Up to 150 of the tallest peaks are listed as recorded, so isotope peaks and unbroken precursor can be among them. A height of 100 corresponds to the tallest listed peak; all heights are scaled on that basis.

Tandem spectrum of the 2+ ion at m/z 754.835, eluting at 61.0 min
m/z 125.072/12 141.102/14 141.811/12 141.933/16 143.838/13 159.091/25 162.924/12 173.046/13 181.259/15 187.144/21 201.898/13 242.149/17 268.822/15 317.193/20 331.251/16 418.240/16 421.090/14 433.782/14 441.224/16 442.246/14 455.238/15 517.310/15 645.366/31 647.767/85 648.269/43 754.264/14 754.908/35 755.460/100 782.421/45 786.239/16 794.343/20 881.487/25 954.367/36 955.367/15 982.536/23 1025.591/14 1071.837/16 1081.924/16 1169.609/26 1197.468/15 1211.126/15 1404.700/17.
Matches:
* TLPGWC[+57.0215]C[+57.0215]STEAAR [90%]
Mods: carbamidomethylation on C6 and carbamidomethylation on C7
Calculated mass: 1507.6548 Da
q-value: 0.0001
From protein: Adenylosuccinate synthetase (adssl, A0A671TPA6)
Taxon: Sparus aurata
Order not shown by the fragments: T1-L2, G4-W5, C7-E10, A11-R13
Peaks accounted for: 647.767 y11^2, 648.269 y11^2 M+1, 954.367 y8, 159.091 imm. W, 187.144 a2, 317.193 y3, 794.343 y7, 1197.468 y10, 955.367 y8 M+1
Probably co-isolated: LGAVDATVHQVVSGR, charge 2, m/z 754.91; its peaks: 242.149 b3, 418.240 y4, 517.310 y5, 645.366 y6, 782.421 y7, 881.487 y8, 982.536 y9

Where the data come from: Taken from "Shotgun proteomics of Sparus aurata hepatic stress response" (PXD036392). Sample source (organism): Sparus aurata. Conditions of this sample: material: liver; trial: net handling; time: 45 days. Proteins were cut into peptides with trypsin. Mass spectrometer used: Q Exactive.